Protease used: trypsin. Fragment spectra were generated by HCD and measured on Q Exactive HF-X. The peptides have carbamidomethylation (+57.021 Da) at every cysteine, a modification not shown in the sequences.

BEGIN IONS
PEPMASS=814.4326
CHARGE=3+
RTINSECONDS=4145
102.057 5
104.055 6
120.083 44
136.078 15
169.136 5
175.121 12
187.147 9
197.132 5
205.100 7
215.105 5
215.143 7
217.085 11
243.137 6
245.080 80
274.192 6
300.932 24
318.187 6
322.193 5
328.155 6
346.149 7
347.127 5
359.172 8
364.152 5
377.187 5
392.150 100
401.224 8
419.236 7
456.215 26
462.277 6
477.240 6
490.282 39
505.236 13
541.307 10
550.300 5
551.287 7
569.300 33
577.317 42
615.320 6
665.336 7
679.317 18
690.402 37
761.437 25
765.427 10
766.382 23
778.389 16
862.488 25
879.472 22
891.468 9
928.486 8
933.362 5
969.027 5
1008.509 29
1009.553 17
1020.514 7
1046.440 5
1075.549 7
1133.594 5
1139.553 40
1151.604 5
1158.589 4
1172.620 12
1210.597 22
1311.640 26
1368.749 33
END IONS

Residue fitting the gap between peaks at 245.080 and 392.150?
Observed difference: 147.070. Matching residue: phenylalanine (F). Residue mass: 147.068.

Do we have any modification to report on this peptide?
No modifications to list.

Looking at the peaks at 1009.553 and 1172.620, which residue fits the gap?
Observed difference: 163.067. Matching residue: tyrosine (Y). Residue mass: 163.063.

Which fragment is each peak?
{"imm. E": 102.057, "imm. F": 120.083, "imm. Y": 136.078, "internal PV-CO": 169.136, "y1": 175.121, "internal PV": 197.132, "a2": 217.085, "b2": 245.080, "y2": 322.193, "internal PTE": 328.155, "a3": 364.152, "b3": 392.150, "internal PTEQ": 456.215, "a4": 477.240, "y4": 490.282, "b4": 505.236, "internal PTEQL": 569.300, "y5": 577.317, "y6": 690.402, "y7": 761.437, "y8": 862.488, "y17²⁺": 969.027, "y9": 1009.553, "y10": 1172.620, "y12": 1368.749}

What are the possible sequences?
{"DEFIPTEQLPVYFTALSPAFR": "very high"}
Probably mixed in: FGITAMEITDEVFR [z=2] - b2 205.100, b3 318.187, b4 419.236, y5 665.336, y6 766.382, y7 879.472, y8 1008.509, y9 1139.553, y10 1210.597, y11 1311.640